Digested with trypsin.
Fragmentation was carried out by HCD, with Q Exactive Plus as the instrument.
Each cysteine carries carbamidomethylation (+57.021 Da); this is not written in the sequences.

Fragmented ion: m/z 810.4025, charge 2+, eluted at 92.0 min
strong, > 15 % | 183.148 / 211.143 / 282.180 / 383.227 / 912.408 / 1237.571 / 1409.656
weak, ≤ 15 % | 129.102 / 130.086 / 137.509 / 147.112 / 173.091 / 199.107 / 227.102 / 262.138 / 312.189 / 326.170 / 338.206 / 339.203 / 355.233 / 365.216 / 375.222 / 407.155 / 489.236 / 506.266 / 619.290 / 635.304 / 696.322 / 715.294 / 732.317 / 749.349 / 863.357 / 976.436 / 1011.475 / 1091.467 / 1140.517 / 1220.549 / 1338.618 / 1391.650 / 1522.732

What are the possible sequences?
PIATPEVYNEMLDK, 99%

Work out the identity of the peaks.
183.148 -> a2, 1237.571 -> y10, 211.143 -> b2, 282.180 -> b3, 1409.656 -> y12, 383.227 -> b4, 912.408 -> y7, 365.216 -> b4-H2O, 1338.618 -> y11, 1011.475 -> y8, 749.349 -> y6, 732.317 -> y6-NH3, 262.138 -> y2, 619.290 -> y10^2, 326.170 -> int. PEV, 506.266 -> y4, 227.102 -> int. PE, 147.112 -> y1, 635.304 -> y5, 1140.517 -> y9, 375.222 -> y3, 173.091 -> int. AT, 129.102 -> y1-H2O, 355.233 -> a4, 1220.549 -> y10-NH3, 199.107 -> int. TP, 1391.650 -> y12-H2O, 696.322 -> y12-H2O^2, 130.086 -> y1-NH3, 407.155 -> int. YNE, 489.236 -> y4-NH3, 1522.732 -> y13

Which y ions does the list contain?
y1, y2, y3, y4, y5, y6, y7, y8, y9, y10, y11, y12 and y13.

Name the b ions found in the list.
b2, b3 and b4.